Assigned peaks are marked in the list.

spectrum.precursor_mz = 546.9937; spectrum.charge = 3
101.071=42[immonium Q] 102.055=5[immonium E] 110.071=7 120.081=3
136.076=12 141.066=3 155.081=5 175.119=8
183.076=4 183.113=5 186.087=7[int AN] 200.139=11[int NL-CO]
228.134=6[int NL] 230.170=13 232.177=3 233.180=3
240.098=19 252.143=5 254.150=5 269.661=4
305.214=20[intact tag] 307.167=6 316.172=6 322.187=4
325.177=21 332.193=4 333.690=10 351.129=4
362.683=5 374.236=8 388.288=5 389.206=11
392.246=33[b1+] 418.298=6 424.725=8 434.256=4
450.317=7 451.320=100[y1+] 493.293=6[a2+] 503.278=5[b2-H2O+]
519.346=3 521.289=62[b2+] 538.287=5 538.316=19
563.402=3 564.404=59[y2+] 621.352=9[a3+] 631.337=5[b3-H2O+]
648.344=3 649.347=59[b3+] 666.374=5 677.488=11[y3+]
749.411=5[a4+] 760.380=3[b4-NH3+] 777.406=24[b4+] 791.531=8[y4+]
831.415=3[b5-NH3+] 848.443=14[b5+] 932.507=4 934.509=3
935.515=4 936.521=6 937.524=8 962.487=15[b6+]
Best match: (+304.21)-SEQQANLIK(+304.21)
Confidence in the match: secure, 99%
Other candidates: -
Molecular formula: C59[13C]14H125N15[15N]4O22 | Theoretical neutral mass: 1637.9598 Da | Intensity explained: 65% | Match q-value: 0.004 | Organism: Mus musculus | Peptide ends: one end was not made by the enzyme | Order not shown by the fragments: none

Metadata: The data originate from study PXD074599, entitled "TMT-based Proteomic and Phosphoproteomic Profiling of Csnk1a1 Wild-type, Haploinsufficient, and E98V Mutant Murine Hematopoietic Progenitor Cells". Source species: Mus musculus. The study profiles the proteome and phosphoproteome of murine hematopoietic progenitor cells carrying different Csnk1a1 genotypes: wild type, heterozygous floxed, Cre-excised haploinsufficient (modelling del(5q) MDS) and the E98V point mutant. All genotypes were multiplexed with TMTpro 16-plex labelling, and the pooled peptides were high-pH fractionated, with phosphopeptides enriched for the phosphoproteome. Sample conditions: material: hematopoietic progenitor cells; extract: total proteome; mixed genotypes: Csnk1a1 wild type, heterozygous floxed, haploinsufficient, E98V mutant; fraction: 28. The proteins had been digested by trypsin. The instrument was Orbitrap Exploris 480, and the fragmentation method was HCD.